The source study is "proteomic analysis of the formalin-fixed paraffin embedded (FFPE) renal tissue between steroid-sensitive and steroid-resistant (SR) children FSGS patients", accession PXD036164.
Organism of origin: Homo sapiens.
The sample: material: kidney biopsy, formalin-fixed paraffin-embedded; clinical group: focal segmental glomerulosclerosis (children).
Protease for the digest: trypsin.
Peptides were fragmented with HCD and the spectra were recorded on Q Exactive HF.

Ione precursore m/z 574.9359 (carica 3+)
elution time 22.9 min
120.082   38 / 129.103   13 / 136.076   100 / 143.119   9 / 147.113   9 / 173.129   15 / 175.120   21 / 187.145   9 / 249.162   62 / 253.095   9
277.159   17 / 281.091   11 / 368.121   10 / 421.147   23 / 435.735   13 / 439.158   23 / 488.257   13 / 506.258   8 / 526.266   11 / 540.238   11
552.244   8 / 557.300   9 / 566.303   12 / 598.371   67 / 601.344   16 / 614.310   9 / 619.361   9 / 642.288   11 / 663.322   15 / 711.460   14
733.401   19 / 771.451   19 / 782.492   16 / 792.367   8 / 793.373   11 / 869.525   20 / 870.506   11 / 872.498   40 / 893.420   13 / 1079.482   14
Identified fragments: imm Y at 136.076; a2 at 249.162; imm F at 120.082; y1 at 175.120; b2 at 277.159; y5 at 663.322; y9 at 1079.482; y7 at 893.420; y4 at 526.266; y11²⁺ at 642.288; y9²⁺ at 540.238; y6 at 792.367
Best hit: YLYGFGETEHTSYR [firm, 99%]
Molecular formula: C79H107N19O25
Mass error: +10.0 ppm
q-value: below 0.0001
Protein: Maltase-glucoamylase (MGAM, O43451)
Location: 2026-2039
Taxon: Homo sapiens
Observed mass: 1721.786 Da
Stretches of unproven order: Y1-L2, G4-F5, G6-E7, T11-Y13
Probable second peptide in the scan: LYTGLIQGQR (2+, m/z 574.83): y4 at 488.257; y5 at 601.344; y7 at 771.451; y8 at 872.498